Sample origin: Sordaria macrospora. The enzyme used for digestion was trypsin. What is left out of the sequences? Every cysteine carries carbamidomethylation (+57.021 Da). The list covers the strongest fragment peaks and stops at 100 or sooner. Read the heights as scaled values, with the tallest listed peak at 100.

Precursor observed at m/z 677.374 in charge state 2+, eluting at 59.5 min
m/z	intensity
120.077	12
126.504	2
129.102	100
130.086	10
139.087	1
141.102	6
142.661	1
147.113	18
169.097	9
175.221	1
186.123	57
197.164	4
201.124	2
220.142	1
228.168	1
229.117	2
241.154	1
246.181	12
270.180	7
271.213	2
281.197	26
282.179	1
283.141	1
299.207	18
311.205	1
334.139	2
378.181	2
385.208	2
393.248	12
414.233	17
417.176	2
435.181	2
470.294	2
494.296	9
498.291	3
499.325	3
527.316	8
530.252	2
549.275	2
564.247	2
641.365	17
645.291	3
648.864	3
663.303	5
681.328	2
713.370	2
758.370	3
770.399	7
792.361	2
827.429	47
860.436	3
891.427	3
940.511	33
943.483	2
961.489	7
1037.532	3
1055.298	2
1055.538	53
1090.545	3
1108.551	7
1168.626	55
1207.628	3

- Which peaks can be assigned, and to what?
  147.113,y1
246.181,y2
393.248,y3
494.296,y4
641.365,y5
770.399,y6
827.429,y7
940.511,y8
1055.538,y9
1168.626,y10
648.864,y11^2
186.123,b2
299.207,b3
414.233,b4
527.316,b5
961.489,b9
1108.551,b10
1207.628,b11
129.102,y1-H2O
130.086,y1-NH3
228.168,y2-H2O
1037.532,y9-H2O
169.097,b2-NH3
281.197,b3-H2O
282.179,b3-NH3
943.483,b9-H2O
1090.545,b10-H2O
271.213,a3
499.325,a5
201.124,int(LD-CO)
229.117,int(LD)
334.139,int(GEF)
470.294,int(KLDL)

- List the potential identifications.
    GKLDLGEFTFVK [very high, 99%]

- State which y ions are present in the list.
  y1, y2, y3, y4, y5, y6, y7, y8, y9, y10 and y11.